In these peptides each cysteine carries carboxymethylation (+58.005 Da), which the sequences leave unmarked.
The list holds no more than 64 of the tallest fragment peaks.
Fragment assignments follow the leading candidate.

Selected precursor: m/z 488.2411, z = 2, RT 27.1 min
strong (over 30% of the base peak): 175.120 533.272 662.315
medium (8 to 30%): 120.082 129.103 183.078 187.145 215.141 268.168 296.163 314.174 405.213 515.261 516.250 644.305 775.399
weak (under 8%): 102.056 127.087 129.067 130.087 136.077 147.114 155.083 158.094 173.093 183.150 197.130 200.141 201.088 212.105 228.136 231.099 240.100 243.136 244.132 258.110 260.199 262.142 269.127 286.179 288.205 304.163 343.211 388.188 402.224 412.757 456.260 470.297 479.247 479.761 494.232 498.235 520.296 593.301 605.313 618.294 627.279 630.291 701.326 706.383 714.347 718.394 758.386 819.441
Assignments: {"102.056": "immonium E", "158.094": "y1-NH3", "173.093": "a2", "175.120": "y1", "183.078": "b2-H2O", "187.145": "internal-TL-CO", "197.130": "internal-TL-H2O", "201.088": "b2", "215.141": "internal-TL", "231.099": "internal-TE", "240.100": "internal-EQ-H2O", "243.136": "internal-LE", "258.110": "internal-EQ", "286.179": "a3", "296.163": "b3-H2O", "304.163": "y2", "314.174": "b3", "388.188": "y3-NH3", "405.213": "y3", "515.261": "y4-H2O", "516.250": "y4-NH3", "533.272": "y4", "644.305": "y5-H2O", "662.315": "y5", "775.399": "y6"}
Possible peptides:
* (+27.99)-ATLEQTER	85%
* AT(+27.99)LEQTER	5%
The peaks do not settle the modification site.
Mods: formylation on the N-terminus; Elemental formula: C39H66N12O17; Monoisotopic mass: 974.4669 Da; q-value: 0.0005; Measured neutral mass: 974.468 Da; Residues the ladder does not order: A1-T2

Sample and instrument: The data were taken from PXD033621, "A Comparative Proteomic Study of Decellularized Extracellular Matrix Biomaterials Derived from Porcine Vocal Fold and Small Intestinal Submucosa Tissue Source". The biological material was derived from Sus scrofa. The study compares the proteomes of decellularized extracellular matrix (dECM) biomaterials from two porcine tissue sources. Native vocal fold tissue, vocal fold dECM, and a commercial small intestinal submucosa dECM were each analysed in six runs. Sample conditions: material: vocal fold; treatment: decellularized. The sample was digested using trypsin. Mass spectrometer used: Orbitrap Fusion.